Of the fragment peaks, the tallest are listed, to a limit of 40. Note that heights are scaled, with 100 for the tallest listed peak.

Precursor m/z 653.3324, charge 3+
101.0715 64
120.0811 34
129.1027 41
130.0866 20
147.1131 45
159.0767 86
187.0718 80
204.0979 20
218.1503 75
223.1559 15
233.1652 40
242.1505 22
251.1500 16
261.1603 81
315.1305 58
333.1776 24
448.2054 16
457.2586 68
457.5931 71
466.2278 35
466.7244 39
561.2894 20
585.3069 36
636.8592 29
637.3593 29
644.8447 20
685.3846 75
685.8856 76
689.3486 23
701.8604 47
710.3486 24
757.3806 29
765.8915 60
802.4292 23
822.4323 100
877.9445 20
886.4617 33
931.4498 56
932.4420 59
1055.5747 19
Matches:
  DAQLQNARC[Carbamidomethyl]VLQIDN[Deamidated]AK (99%)
Calculated mass: 1956.9687 Da; Protein match: Keratin, type I cytoskeletal 20 (KRT20, P35900); Organism: Homo sapiens; Observed mass: 1956.975 Da
Fragment assignments:
* 101.07 = Q immonium
* 129.10 = y1-H2O
* 130.09 = y1-NH3
* 147.11 = y1
* 159.08 = a2
* 187.07 = b2
* 218.15 = y2
* 242.15 = int(QL)
* 315.13 = b3
* 333.18 = y3
* 448.21 = y4
* 561.29 = y5
* 644.84 = y11 2+
* 689.35 = y6
* 701.86 = y12 2+
* 757.38 = y13-NH3 2+
* 765.89 = y13 2+
* 802.43 = y7
* 822.43 = y14 2+
* 877.94 = y15-NH3 2+
* 886.46 = y15 2+

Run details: Organism: Homo sapiens. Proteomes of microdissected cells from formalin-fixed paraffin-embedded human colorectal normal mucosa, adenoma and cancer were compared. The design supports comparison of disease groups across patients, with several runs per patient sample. The proteins had been digested by trypsin. These are HCD spectra.